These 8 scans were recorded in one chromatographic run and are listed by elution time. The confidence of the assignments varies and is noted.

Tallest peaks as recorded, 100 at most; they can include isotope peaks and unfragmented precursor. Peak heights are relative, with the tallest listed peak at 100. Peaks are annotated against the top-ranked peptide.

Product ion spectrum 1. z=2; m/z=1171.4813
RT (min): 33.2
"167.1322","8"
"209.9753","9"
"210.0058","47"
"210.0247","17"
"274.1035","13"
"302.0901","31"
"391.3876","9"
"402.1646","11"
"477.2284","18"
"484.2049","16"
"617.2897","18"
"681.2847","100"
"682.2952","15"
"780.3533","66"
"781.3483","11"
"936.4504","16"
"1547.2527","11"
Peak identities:
y4	477.2284
y6 +GM(ox)	681.2847
y7 +V	780.3533
y9 +GV	936.4504
y6-CH4SO	617.2897
b5-H2O	484.2049
SGE internal	274.1035
SGEQ internal	402.1646
Sequences that fit:
* EVSGEQC(cam)EEDNQGVVGM(ox)DQSK selected as M+1	0.60
Neutral mass: 2340.948 Da (M+1 peak)

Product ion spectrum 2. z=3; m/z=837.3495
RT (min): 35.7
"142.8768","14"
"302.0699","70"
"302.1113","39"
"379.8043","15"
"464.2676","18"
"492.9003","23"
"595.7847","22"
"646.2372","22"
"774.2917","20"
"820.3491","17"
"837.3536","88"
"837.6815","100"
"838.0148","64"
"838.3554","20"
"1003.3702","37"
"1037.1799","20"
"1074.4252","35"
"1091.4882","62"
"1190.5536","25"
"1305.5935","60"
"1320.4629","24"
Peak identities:
y9	1091.4882
y10 +V	1190.5536
y10++	595.7847
y11 +D	1305.5935
b5	646.2372
b7 +AG	774.2917
b9 +ND	1003.3702
b10 +A	1074.4252
b12 +MD	1320.4629
Sequences that fit:
* (carb)-DRSEDAGNDAMDVDDEQQSNKK	0.35
Neutral mass: 2509.027 Da

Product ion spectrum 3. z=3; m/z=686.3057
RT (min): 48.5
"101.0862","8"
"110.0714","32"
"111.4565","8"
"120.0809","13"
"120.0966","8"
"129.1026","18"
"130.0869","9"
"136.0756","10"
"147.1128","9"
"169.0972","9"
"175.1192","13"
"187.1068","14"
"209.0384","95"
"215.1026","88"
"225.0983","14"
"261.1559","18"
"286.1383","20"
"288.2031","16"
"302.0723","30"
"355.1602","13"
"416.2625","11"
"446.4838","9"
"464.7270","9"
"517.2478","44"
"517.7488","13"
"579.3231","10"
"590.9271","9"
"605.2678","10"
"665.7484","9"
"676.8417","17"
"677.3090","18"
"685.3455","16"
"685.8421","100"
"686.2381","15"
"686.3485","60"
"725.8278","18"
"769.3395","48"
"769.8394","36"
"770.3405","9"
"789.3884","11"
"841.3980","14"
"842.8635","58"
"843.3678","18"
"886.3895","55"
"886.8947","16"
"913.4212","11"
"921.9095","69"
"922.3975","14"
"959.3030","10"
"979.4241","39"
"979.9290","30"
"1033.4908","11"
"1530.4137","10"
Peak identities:
y1 +R	175.1192
y2 +L	288.2031
y8	1033.4908
y8++	517.2478
y12++	725.8278
y13++ +S	769.3395
y15++ +SF	886.3895
y16++ +A	921.9095
y17++ +D	979.4241
b2 +VD	215.1026
b3 +A	286.1383
b4-H2O	355.1602
a2	187.1068
immonium F	120.0809
y8++ isotope	517.7488
y13++ isotope	769.8394
y13++ 2nd isotope	770.3405
y15++ isotope	886.8947
y17++ isotope	979.9290
Sequences that fit:
* VDASFSSQSN(deam)DREESELR	0.98
Mass error: -1.4 ppm | Neutral mass: 2055.895 Da

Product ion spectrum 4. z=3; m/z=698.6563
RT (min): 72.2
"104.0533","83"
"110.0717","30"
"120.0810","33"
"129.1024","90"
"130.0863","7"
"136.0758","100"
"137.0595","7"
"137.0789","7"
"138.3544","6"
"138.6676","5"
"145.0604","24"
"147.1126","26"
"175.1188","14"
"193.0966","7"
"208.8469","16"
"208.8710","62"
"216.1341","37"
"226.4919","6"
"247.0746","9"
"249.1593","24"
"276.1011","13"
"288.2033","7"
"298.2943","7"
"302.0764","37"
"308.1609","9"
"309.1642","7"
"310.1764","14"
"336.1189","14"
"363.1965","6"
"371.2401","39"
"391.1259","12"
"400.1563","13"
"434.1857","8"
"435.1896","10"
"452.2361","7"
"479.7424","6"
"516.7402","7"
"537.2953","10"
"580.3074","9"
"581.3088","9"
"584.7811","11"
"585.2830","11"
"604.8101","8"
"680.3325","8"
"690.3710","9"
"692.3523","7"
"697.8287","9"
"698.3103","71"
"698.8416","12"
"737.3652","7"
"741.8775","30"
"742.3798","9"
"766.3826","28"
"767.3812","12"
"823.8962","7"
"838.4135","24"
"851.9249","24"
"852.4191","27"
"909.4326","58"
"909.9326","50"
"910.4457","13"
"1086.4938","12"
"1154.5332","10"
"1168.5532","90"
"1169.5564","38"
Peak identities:
y1 +K	147.1126
y2 +Y	310.1764
y9	1168.5532
y9++	584.7811
y11++ +SK	692.3523
y12++ +V	741.8775
y14++ +GY	851.9249
y15++ +D	909.4326
b2 +SG	145.0604
b3 +M	276.1011
b4 +D	391.1259
y1-H2O	129.1024
y1-NH3	130.0863
SK internal	216.1341
MD internal	247.0746
DGY internal	336.1189
DGYV internal	435.1896
immonium M	104.0533
immonium F	120.0810
immonium Y	136.0758
immonium Y isotope	137.0789
y9++ isotope	585.2830
y12++ isotope	742.3798
y14++ isotope	852.4191
y15++ isotope	909.9326
y9 isotope	1169.5564
Sequences that fit:
* SGMDGYVSKPFEEENLYK selected as M+1	0.99
Neutral mass: 2092.947 Da (M+1 peak)

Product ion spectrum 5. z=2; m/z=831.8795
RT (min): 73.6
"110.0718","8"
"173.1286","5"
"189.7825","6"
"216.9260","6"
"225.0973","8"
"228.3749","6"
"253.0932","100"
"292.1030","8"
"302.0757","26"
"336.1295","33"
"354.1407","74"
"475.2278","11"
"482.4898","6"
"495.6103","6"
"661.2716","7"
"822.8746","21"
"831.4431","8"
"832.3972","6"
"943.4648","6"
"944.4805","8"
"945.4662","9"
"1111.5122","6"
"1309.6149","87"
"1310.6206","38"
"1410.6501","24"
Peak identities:
y4	475.2278
y9	1111.5122
y11 +PT	1309.6149
y12 +T	1410.6501
b2 +DH	253.0932
b3 +T	354.1407
b3-H2O	336.1295
a2	225.0973
precursor-H2O++	822.8746
immonium H	110.0718
y11 isotope	1310.6206
Sequences that fit:
* DHTPTLW(kyn)FADNGER	0.35
Neutral mass: 1661.744 Da

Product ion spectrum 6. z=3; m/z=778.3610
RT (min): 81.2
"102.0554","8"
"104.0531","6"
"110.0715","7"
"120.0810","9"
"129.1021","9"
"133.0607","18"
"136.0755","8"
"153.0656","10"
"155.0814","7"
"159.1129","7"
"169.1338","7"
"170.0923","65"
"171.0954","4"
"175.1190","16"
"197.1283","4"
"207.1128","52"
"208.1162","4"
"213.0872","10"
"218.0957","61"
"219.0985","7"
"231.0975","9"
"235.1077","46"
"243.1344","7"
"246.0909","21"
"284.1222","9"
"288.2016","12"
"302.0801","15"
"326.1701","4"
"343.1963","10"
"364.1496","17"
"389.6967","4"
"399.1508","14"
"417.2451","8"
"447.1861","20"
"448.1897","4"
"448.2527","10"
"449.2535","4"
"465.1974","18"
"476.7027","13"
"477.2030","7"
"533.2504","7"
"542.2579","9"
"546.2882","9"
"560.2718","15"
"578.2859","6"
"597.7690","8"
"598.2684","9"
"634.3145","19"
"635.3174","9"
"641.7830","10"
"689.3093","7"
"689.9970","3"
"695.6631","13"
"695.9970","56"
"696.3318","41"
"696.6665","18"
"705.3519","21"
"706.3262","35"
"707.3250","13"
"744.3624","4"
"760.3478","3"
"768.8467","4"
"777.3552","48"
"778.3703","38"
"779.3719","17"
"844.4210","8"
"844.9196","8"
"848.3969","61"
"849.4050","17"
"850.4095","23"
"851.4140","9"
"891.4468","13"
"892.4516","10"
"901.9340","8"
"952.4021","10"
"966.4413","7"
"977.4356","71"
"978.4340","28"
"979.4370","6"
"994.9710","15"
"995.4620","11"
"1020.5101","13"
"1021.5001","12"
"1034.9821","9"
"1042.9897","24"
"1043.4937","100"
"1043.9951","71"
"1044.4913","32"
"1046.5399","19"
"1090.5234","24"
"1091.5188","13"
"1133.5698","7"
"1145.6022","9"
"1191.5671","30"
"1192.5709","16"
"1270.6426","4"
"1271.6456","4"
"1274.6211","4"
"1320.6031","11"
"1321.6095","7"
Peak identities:
y1 +R	175.1190
y4 +ATT	448.2527
y6 +GE	634.3145
y7 +A	705.3519
y9 +SV	891.4468
y10 +E	1020.5101
y11 +L	1133.5698
y12 +H	1270.6426
y20++	1042.9897
y20+++	695.6631
b2 +NM	246.0909
b19++	977.4356
y5-NH3	560.2718
a2	218.0957
precursor+++	777.3552
PGE internal	284.1222
PGED internal	399.1508
immonium E	102.0554
immonium M	104.0531
immonium H	110.0715
a2 isotope	219.0985
y4 isotope	449.2535
y6 isotope	635.3174
y20+++ isotope	695.9970
y20+++ 2nd isotope	696.3318
y20+++ 3rd isotope	696.6665
y9 isotope	892.4516
y20++ isotope	1043.4937
y20++ 2nd isotope	1043.9951
y20++ 3rd isotope	1044.4913
y12 isotope	1271.6456
Sequences that fit:
* NMPGEDSLSEHLESVAGEATTR selected as M+3	0.99
Neutral mass: 2332.061 Da (M+3 peak)

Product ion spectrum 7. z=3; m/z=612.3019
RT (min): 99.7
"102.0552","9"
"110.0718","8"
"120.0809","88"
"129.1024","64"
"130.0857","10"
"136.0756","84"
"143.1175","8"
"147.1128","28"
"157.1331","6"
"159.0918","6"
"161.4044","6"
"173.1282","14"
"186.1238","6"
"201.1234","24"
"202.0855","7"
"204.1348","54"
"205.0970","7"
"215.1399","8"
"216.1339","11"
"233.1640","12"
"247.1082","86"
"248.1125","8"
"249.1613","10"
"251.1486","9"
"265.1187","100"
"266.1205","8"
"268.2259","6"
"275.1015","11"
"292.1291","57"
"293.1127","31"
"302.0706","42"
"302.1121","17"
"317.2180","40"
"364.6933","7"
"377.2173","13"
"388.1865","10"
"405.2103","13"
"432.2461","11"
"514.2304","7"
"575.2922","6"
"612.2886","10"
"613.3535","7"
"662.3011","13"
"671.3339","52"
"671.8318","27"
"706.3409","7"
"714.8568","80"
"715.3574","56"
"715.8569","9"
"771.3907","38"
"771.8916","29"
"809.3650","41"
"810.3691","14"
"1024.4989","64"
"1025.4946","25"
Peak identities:
y1 +K	147.1128
y2 +G	204.1348
y3 +L	317.2180
y4 +D	432.2461
y6 +DD	662.3011
y7 +F	809.3650
y9 +SK	1024.4989
y12++ +GFI	671.3339
y13++ +S	714.8568
y14++ +L	771.3907
b2 +EY	293.1127
y1-H2O	129.1024
y1-NH3	130.0857
y2-H2O	186.1238
y13-NH3++	706.3409
b2-H2O	275.1015
b3-H2O	388.1865
a1	102.0552
a2	265.1187
LS-CO internal	173.1282
LS internal	201.1234
GF internal	205.0970
SK internal	216.1339
SGF internal	292.1291
LSGF internal	405.2103
immonium F	120.0809
immonium Y	136.0756
a2 isotope	266.1205
y12++ isotope	671.8318
y13++ isotope	715.3574
y13++ 2nd isotope	715.8569
y14++ isotope	771.8916
y7 isotope	810.3691
y9 isotope	1025.4946
Sequences that fit:
* EYLSGFISKFDDDLGK selected as M+1	0.99
Neutral mass: 1833.884 Da (M+1 peak)

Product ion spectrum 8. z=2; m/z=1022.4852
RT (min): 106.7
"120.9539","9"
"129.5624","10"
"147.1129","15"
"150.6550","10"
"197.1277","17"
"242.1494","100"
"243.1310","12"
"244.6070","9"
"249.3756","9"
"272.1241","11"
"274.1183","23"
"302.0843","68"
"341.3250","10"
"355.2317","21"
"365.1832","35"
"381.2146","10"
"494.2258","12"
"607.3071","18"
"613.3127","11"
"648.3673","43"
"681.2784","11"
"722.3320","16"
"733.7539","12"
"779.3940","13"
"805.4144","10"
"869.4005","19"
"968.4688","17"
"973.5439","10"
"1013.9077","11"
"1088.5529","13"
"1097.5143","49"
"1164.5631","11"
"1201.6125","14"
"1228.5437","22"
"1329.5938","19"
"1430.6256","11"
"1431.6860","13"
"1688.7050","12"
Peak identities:
y1 +K	147.1129
y3 +AM(ox)	365.1832
y4 +E	494.2258
y5 +L	607.3071
y6 +D	722.3320
y7 +F	869.4005
y8 +V	968.4688
y9 +E	1097.5143
y10 +M	1228.5437
y11 +T	1329.5938
y12 +T	1430.6256
y14 +EE	1688.7050
b3 +AAV	242.1494
b4 +L	355.2317
b6 +EE	613.3127
LE internal	243.1310
Sequences that fit:
* AAVLEETTMEVFDLEAM(ox)K selected as M+1	0.99
Neutral mass: 2042.956 Da (M+1 peak)

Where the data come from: This sample is of Arabidopsis thaliana origin. Atlas of the proteome and phosphoproteome of 30 tissues of Arabidopsis thaliana Col-0, with protein complex profiling by size-exclusion chromatography in leaf, flower and root, and a seed protein chase experiment with cycloheximide or MG132 over 8 to 24 h. Each sample was deeply fractionated offline, so runs are fractions of samples. The sample: strain: Columbia-0; genotype: wild type. Proteolysis: trypsin. Mass spectrometer Q Exactive HF, fragmentation HCD.